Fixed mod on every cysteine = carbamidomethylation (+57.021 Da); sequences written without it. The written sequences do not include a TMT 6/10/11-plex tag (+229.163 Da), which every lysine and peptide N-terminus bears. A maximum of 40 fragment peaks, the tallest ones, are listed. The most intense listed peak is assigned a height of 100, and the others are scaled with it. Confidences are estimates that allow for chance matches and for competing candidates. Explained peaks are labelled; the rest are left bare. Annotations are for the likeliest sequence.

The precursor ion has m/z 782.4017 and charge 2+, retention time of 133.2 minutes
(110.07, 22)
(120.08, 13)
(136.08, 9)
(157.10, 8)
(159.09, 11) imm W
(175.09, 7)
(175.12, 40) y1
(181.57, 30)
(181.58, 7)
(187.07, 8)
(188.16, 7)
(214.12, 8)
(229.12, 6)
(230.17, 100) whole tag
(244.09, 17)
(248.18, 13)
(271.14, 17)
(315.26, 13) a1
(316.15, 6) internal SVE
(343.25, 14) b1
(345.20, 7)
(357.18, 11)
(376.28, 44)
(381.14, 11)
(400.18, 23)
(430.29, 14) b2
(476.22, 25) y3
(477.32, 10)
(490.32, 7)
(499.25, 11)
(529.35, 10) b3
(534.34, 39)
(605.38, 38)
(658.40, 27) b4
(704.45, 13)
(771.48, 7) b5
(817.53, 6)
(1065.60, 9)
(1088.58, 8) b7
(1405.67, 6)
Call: LSVEIW[Oxidation]DWDR
Reliability: 75%

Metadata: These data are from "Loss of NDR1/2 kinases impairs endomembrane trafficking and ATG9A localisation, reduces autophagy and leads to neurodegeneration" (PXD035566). The sample comes from Mus musculus. The sample: strain: C57BL/6J background; material: hippocampus; time: postnatal day 20; extract: total proteome (phospho-enrichment flow-through), high-pH reversed-phase fraction; tmt mix: 5 control and 5 Ndr1/2 double knockout hippocampi; fraction: high-pH fraction 4. The digest was prepared with trypsin. Fragment spectra were generated by HCD and measured on Orbitrap Eclipse.